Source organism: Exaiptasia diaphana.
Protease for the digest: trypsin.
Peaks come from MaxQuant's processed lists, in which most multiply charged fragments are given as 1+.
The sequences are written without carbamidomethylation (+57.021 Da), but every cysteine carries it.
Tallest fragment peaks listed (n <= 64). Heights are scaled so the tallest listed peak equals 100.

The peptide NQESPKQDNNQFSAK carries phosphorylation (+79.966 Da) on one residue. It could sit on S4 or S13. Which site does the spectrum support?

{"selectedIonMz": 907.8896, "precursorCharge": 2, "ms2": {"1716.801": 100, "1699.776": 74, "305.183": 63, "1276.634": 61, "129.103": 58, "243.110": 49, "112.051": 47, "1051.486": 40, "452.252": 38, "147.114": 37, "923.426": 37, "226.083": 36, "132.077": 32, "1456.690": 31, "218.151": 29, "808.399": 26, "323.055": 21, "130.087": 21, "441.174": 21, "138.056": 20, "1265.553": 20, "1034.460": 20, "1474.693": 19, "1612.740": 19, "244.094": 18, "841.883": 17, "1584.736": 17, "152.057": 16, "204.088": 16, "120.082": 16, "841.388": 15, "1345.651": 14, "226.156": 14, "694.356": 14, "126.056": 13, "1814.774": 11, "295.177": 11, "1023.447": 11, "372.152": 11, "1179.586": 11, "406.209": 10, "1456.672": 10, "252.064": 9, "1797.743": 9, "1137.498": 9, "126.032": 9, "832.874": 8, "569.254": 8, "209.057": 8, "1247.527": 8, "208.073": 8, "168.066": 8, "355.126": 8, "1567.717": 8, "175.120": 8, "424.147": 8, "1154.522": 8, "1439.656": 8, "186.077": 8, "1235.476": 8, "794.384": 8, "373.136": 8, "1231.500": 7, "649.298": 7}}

Supporting ion data: y3 at 305.183, y9 at 1051.486 and y11 at 1276.634. Fit: S4, not S13. The modification is located at S4, i.e. NQES(ph)PKQDNNQFSAK.

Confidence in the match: very high, 99%
Peak identities: 305.183: y3, 1276.634: y11, 129.103: y1-H2O, 243.110: b2, 1051.486: y9, 452.252: y4, 147.114: y1, 923.426: y8, 226.083: b2-NH3, 218.151: y2, 808.399: y7, 130.087: y1-NH3, 441.174: b4-H3PO4, 1265.553: b11-H3PO4, 1034.460: y9-NH3, 1474.693: y13-H3PO4, 244.094: int(QD), 120.082: imm(F), 1345.651: y12-H3PO4, 226.156: int(PK), 694.356: y6, 1814.774: parent, 1023.447: b9-H3PO4, 372.152: b3, 1179.586: y10, 1137.498: b10-H3PO4, 569.254: b10-H3PO4²⁺, 355.126: b3-NH3, 1235.476: b10, 794.384: b7-H3PO4